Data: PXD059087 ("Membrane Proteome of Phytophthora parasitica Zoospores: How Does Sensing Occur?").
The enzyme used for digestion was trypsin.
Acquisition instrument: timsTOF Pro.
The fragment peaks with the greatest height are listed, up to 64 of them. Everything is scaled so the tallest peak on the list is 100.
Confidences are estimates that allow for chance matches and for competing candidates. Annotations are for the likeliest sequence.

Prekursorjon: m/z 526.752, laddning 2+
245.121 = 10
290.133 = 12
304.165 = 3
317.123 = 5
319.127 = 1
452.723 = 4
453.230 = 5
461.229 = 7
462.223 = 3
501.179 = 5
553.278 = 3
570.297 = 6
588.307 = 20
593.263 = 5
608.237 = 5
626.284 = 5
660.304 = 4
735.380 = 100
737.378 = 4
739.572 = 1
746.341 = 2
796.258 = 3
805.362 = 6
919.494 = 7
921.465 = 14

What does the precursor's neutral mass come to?
Multiplying (m/z − 1.00728) by 2 gives a neutral mass of 1051.489 Da.

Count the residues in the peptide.
Number of residues: 8.

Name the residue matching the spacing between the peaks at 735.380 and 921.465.
The residue matching the gap of 186.085 is tryptophan (W), residue mass 186.079.

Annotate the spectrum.
290.133 → a2
304.165 → y2
452.723 → y7-NH3++
461.229 → y7++
570.297 → y5-H2O
588.307 → y5
593.263 → b4
735.380 → y6
921.465 → y7

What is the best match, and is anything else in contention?
MWFQGVER, probability 0.99

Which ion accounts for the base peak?
That's y6 at m/z 735.380, in other words the last 6 residues (FQGVER), charge 1+.

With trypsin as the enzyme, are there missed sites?
No missed cleavages.